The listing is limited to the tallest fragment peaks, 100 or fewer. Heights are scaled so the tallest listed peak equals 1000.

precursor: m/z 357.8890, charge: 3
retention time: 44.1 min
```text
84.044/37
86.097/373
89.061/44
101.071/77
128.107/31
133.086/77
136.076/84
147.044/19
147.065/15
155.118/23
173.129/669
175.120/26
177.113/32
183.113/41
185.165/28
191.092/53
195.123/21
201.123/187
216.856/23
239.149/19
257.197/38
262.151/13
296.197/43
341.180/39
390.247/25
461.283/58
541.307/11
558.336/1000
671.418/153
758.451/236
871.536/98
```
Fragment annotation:
175.120,y1 +R
262.151,y2 +S
390.247,y3 +K
461.283,y4 +A
558.336,y5 +P
671.418,y6 +L
758.451,y7 +S
871.536,y8 +I
201.123,b2 +TV
541.307,y5-NH3
183.113,b2-H2O
296.197,b3-H2O
173.129,a2
86.097,Imm-L/I
Ranking:
* TVISLPAKSR (almost certain)
Precursor error: +0.4 ppm
Explained intensity: 82%
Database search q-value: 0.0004
Protein: Zinc finger protein 64 (ZFP64, Q9NTW7)
Position in protein: 122-131
Organism: Homo sapiens
Observed mass: 1070.645 Da

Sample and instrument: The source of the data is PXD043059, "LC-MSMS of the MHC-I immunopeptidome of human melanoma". The biological source of the sample is Homo sapiens. Sample conditions: extract: MHC class I immunoprecipitated peptides. Was there a digestion step? No, the peptides were measured without protease treatment. The spectra were recorded on orbitrap.